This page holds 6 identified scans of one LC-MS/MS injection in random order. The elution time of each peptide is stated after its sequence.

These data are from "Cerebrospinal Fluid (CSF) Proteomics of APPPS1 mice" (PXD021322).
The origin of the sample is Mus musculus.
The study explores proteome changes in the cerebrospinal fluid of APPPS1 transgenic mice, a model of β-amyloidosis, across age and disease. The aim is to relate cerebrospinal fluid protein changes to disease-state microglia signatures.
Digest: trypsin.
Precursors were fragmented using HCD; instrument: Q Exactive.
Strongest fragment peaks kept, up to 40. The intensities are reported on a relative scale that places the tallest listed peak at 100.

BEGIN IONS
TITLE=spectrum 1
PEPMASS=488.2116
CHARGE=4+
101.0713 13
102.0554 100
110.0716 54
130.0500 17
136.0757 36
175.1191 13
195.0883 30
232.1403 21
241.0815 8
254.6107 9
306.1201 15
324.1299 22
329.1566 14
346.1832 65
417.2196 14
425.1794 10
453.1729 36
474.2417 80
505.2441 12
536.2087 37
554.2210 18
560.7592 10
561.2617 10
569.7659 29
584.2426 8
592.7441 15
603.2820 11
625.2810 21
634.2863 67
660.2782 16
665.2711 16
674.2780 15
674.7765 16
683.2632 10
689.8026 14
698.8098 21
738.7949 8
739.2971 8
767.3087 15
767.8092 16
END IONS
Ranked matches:
* HGEETEEERSYEGANGR (high)
What each peak is: immonium E 102.0554 | immonium H 110.0716 | immonium Y 136.0757 | y_1 175.1191 | b_2 195.0883 | y_2 232.1403 | b_3-H2O 306.1201 | b_3 324.1299 | y_3-NH3 329.1566 | y_3 346.1832 | y_4 417.2196 | a_4 425.1794 | b_4 453.1729 | y_5 474.2417 | y_9 2+ 505.2441 | b_5-H2O 536.2087 | b_5 554.2210 | y_10-H2O 2+ 560.7592 | y_10-H2O 2+ isotope 561.2617 | y_10 2+ 569.7659 | b_10 2+ 592.7441 | y_6 603.2820 | y_11-H2O 2+ 625.2810 | y_11 2+ 634.2863 | b_11-H2O 2+ 665.2711 | b_11 2+ 674.2780 | b_11 2+ isotope 674.7765 | b_6 683.2632 | y_12-H2O 2+ 689.8026 | y_12 2+ 698.8098 | b_12 2+ 738.7949 | b_12 2+ isotope 739.2971 | b_13 2+ 767.3087 | b_13 2+ isotope 767.8092
RT (min): 17.9

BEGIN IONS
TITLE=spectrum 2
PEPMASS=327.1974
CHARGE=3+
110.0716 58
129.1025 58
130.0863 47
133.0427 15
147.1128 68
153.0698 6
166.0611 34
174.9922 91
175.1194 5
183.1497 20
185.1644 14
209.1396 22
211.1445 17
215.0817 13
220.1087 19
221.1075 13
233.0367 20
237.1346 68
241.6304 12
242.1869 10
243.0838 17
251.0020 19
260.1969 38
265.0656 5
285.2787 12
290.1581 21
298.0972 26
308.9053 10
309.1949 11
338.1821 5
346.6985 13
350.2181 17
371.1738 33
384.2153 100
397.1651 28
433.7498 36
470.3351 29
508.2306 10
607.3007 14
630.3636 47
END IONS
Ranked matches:
* IVHC[+57.0215]PILK (high)
What each peak is: immonium H 110.0716 | y_1-H2O 129.1025 | y_1-NH3 130.0863 | immonium C(cam) 133.0427 | y_1 147.1128 | PI-CO internal 183.1497 | a_2 185.1644 | VH-CO internal 209.1396 | PI internal 211.1445 | VH internal 237.1346 | y_2-H2O 242.1869 | y_2 260.1969 | HC[+57.0215] internal 298.0972 | b_3 350.2181 | C[+57.0215]PI internal 371.1738 | y_6 2+ 384.2153 | VHC[+57.0215] internal 397.1651 | y_7 2+ 433.7498 | y_4 470.3351 | HC[+57.0215]PI internal 508.2306 | b_5 607.3007 | y_5 630.3636
RT (min): 36.9

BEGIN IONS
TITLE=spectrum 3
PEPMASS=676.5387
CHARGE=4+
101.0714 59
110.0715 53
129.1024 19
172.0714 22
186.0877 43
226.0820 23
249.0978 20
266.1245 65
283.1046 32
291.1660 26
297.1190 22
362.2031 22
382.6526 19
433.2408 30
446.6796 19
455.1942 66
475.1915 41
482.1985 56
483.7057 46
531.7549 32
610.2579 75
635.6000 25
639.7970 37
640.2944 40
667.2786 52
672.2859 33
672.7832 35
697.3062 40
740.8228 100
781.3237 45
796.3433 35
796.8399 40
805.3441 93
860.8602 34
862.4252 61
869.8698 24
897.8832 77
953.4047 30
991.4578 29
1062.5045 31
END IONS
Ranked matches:
* HQSEQGNQGQESDSEAEGEDKAAGSK (high)
What each peak is: immonium Q 101.0714 | immonium H 110.0715 | y_1-H2O 129.1024 | GN internal 172.0714 | QG internal 186.0877 | b_2-NH3 249.0978 | b_2 266.1245 | y_3 291.1660 | b_5-NH3 2+ 297.1190 | y_4 362.2031 | b_7-NH3 2+ 382.6526 | y_5 433.2408 | b_8-NH3 2+ 446.6796 | b_8 2+ 455.1942 | b_9-NH3 2+ 475.1915 | b_4 482.1985 | b_9 2+ 483.7057 | y_11 2+ 531.7549 | b_5 610.2579 | y_13 2+ 639.7970 | y_13 2+ isotope 640.2944 | b_6 667.2786 | precursor-NH3 4+ 672.2859 | y_14 2+ 697.3062 | y_15 2+ 740.8228 | b_7 781.3237 | y_16-H2O 2+ 796.3433 | y_16-H2O 2+ isotope 796.8399 | y_16 2+ 805.3441 | y_17-NH3 2+ 860.8602 | y_9 862.4252 | y_18 2+ 897.8832 | y_19-NH3 2+ 953.4047 | y_11 1062.5045
RT (min): 15.4

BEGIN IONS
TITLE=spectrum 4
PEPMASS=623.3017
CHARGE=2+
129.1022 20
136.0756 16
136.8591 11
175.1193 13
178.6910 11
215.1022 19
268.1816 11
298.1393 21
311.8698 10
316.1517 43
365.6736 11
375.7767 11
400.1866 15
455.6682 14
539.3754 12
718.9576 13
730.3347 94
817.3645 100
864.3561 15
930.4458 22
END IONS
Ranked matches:
* VDTLSPEEEAR (high)
What each peak is: y_1 175.1193 | b_2 215.1022 | b_3-H2O 298.1393 | b_3 316.1517 | y_6 2+ 365.6736 | y_7-H2O 2+ 400.1866 | y_6 730.3347 | y_7 817.3645 | y_8 930.4458
RT (min): 53.1

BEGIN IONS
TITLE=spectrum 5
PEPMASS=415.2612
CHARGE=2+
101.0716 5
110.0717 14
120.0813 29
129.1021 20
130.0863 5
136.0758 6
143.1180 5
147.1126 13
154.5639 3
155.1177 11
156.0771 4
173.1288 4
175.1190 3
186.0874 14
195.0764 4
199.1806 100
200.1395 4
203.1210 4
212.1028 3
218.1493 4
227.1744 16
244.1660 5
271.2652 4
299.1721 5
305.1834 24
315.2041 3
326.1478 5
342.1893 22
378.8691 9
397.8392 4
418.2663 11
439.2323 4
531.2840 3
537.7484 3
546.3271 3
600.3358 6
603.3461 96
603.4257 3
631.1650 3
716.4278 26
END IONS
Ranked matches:
* LLGQISAK (high)
What each peak is: immonium Q 101.0716 | y_1-H2O 129.1021 | y_1-NH3 130.0863 | y_1 147.1126 | GQ internal 186.0874 | a_2 199.1806 | y_2-H2O 200.1395 | y_2 218.1493 | b_2 227.1744 | LGQ internal 299.1721 | y_3 305.1834 | y_4 418.2663 | y_5 546.3271 | y_6 603.3461 | y_7 716.4278
RT (min): 52.6

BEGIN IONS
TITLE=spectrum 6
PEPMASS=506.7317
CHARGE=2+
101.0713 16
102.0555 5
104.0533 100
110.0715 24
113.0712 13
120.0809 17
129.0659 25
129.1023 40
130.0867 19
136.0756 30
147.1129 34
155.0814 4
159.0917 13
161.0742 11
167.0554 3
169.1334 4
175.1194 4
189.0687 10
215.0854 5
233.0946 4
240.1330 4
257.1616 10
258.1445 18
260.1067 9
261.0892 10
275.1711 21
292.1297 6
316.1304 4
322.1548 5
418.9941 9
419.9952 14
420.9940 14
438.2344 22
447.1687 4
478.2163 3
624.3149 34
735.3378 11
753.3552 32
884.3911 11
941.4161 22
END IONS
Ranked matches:
* AGMEWYQK (high)
What each peak is: a_2 101.0713 | immonium E 102.0555 | immonium M 104.0533 | b_2 129.0659 | y_1-H2O 129.1023 | y_1-NH3 130.0867 | immonium Y 136.0756 | y_1 147.1129 | immonium W 159.0917 | GM-CO internal 161.0742 | GM internal 189.0687 | ME-CO internal 233.0946 | y_2-H2O 257.1616 | y_2-NH3 258.1445 | b_3 260.1067 | ME internal 261.0892 | y_2 275.1711 | YQ internal 292.1297 | EW internal 316.1304 | y_3 438.2344 | MEW internal 447.1687 | y_4 624.3149 | y_5 753.3552 | y_6 884.3911 | y_7 941.4161
RT (min): 67.9